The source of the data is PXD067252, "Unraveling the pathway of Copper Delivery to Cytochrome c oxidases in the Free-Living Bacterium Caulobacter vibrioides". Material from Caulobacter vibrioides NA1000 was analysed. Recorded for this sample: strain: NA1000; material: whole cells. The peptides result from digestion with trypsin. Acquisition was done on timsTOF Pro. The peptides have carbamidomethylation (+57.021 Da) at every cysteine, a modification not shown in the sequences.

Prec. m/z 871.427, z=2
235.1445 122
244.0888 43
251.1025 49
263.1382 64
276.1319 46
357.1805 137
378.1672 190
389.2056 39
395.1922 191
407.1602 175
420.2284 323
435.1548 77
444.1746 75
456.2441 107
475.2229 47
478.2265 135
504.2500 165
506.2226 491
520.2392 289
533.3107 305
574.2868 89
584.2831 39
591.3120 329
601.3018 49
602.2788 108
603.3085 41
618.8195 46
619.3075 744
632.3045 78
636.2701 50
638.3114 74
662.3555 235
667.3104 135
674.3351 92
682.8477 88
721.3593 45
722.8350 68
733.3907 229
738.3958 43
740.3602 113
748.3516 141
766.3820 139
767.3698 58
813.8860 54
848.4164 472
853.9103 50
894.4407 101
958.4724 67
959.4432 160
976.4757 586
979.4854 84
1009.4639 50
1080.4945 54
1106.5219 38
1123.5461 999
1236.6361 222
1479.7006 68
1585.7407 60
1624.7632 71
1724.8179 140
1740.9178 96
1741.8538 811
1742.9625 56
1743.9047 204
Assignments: [(420.23, "y3 +CLK"), (533.31, "y4 +L"), (662.36, "y5 +E"), (733.39, "y6 +A"), (848.42, "y7 +D"), (976.48, "y8 +Q"), (1123.55, "y9 +F"), (1236.64, "y10 +L"), (618.82, "y10++"), (682.85, "y11++ +Q"), (1479.70, "y12 +D"), (740.36, "y12++"), (263.14, "b2 +VY"), (378.17, "b3 +D"), (506.22, "b4 +Q"), (619.31, "b5 +L"), (766.38, "b6 +F"), (894.44, "b7 +Q"), (1009.46, "b8 +D"), (1080.49, "b9 +A"), (958.47, "y8-H2O"), (959.44, "y8-NH3"), (1106.52, "y9-NH3"), (674.34, "y11-NH3++"), (1624.76, "y13-H2O"), (601.30, "b5-H2O"), (602.28, "b5-NH3"), (235.14, "a2"), (478.23, "a4"), (591.31, "a5"), (1741.85, "parent"), (276.13, "internal-FQ"), (444.17, "internal-QDAE"), (520.24, "internal-YDQL")]
Best candidate: VYDQLFQDAELCLK
Estimated probability: 0.99
PTMs: only the fixed ones; Elemental formula: C78H120N18O25S; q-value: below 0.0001; Protein: Gluconate kinase (CCNA_00968, A0A0H3C6T3); Protein's organism: Caulobacter vibrioides; Observed mass: 1740.839 Da; Order not shown by the fragments: V1-Y2, C12-K14